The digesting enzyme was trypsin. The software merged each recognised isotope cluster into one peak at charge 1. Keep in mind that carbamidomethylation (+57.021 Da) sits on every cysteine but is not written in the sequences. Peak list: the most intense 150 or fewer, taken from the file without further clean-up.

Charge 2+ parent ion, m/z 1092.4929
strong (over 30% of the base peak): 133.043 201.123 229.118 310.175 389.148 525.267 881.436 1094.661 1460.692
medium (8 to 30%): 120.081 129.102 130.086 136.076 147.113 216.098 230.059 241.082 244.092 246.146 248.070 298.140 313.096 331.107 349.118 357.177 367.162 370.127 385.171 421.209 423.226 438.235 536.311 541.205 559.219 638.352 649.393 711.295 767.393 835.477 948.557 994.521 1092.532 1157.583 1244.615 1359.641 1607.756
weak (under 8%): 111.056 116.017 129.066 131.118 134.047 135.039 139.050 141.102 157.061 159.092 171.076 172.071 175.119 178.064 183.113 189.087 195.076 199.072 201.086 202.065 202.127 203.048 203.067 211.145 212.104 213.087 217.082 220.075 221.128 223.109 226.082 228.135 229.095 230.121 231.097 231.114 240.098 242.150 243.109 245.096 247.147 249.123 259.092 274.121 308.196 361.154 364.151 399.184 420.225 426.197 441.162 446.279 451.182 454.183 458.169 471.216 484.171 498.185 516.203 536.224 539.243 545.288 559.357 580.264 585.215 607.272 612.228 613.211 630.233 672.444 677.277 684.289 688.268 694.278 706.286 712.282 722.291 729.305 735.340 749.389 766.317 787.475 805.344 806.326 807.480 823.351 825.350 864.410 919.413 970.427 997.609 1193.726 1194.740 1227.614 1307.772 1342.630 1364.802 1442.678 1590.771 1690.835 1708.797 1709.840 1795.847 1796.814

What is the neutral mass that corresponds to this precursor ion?
Neutral mass = 2 × (m/z − 1.00728) = 2182.971 Da.

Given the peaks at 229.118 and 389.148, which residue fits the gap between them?
The match is cysteine (C) with carbamidomethylation: gap 160.030, residue mass 160.031.

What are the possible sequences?
1. DLCSTFTDSYLNELSQYK - 99%

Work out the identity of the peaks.
133.043 -> immonium C(cam), 525.267 -> y4, 389.148 -> b3, 201.123 -> a2, 229.118 -> b2, 310.175 -> y2, 881.436 -> y7, 1460.692 -> y12, 994.521 -> y8, 638.352 -> y5, 331.107 -> internal-CST-H2O, 1244.615 -> y10, 1359.641 -> y11, 147.113 -> y1, 1607.756 -> y13, 767.393 -> y6, 1157.583 -> y9, 120.081 -> immonium F, 421.209 -> y3-NH3, 216.098 -> internal-SQ, 357.177 -> internal-LNE, 248.070 -> internal-CS, 129.102 -> y1-H2O, 438.235 -> y3, 559.219 -> b5-H2O, 136.076 -> immonium Y, 349.118 -> internal-CST, 130.086 -> y1-NH3, 230.059 -> internal-CS-H2O, 244.092 -> internal-NE, 274.121 -> internal-LC, 420.225 -> y3-H2O, 249.123 -> internal-TF, 361.154 -> a3, 1442.678 -> y12-H2O, 221.128 -> internal-TF-CO, 458.169 -> b4-H2O, 228.135 -> internal-LN, 749.389 -> y6-H2O, 364.151 -> internal-FTD, 220.075 -> internal-CS-CO, 230.121 -> b2 isotope, 202.127 -> a2 isotope, 171.076 -> internal-ST-H2O, 864.410 -> y7-NH3, 451.182 -> internal-FTDS, 706.286 -> b6-H2O, 1708.797 -> y14, 134.047 -> immonium C(cam) isotope, 189.087 -> internal-ST, 199.072 -> internal-TD-H2O, 1795.847 -> y15, 231.114 -> internal-TF-H2O, 245.096 -> internal-NE isotope, 825.350 -> b7, 203.067 -> internal-DS, 226.082 -> internal-NE-H2O, 217.082 -> internal-TD